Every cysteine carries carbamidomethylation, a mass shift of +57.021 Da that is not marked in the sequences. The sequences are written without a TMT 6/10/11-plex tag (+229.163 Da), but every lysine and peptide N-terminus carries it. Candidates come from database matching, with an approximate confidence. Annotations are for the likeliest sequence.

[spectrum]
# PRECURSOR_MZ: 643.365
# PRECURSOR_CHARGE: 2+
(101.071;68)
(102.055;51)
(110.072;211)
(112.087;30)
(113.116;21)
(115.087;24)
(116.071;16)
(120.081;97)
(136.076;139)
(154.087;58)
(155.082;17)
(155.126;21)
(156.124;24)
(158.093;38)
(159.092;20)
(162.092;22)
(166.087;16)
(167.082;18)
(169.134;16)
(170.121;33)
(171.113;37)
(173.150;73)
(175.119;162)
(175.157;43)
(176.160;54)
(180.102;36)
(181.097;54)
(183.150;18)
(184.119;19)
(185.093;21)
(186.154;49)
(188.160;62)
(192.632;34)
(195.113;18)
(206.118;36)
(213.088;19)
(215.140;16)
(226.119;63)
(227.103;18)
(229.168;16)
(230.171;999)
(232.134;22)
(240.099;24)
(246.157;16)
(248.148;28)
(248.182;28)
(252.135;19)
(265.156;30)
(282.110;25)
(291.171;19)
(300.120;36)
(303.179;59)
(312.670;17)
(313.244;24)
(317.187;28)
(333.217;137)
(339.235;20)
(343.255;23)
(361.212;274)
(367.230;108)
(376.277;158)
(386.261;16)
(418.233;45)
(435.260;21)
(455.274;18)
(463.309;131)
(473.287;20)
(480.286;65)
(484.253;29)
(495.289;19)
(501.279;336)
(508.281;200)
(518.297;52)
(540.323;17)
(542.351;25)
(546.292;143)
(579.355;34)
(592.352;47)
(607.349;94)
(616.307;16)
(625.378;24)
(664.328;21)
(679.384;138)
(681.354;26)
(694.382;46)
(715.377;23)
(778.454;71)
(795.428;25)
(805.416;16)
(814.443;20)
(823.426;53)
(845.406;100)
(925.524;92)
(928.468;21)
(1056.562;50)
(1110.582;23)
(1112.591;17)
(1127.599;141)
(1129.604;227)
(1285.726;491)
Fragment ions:
mz,ion
102.055,Imm-E
120.081,Imm-F
230.171,tag ion
333.217,a1
361.212,b1
376.277,y1
463.309,y2
480.286,a2
508.281,b2
579.355,a3
592.352,y3
607.349,b3
679.384,y4
694.382,b4
778.454,y5
795.428,a5
805.416,b5-H2O
823.426,b5
925.524,y6
1285.726,p
Ranked matches:
- MFVSESK, 99%
Modifications: only the fixed ones; Chemical formula: C52[13C]8H98N10[15N]2O16S; Intensity explained: 47%; Backbone bonds with an ion: 6 of 6; Species: Homo sapiens; Observed mass: 1284.715 Da

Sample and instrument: The sample derives from Homo sapiens. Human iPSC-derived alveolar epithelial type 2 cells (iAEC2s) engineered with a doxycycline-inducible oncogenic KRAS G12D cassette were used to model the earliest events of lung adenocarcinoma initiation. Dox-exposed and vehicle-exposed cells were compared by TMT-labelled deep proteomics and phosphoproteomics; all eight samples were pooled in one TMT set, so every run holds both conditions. Conditions of this sample: strain: iPSC line with NKX2-1 GFP and SFTPC tdTomato reporters; material: iPSC-derived alveolar epithelial type 2 cells; genotype: doxycycline-inducible KRAS G12D in AAVS1; extract: whole proteome; tmt mix: doxycycline vs vehicle. The protease used was trypsin. Instrument of acquisition: Q Exactive HF-X. Fragment peaks have been charge-reduced to 1+ wherever their charge could be determined.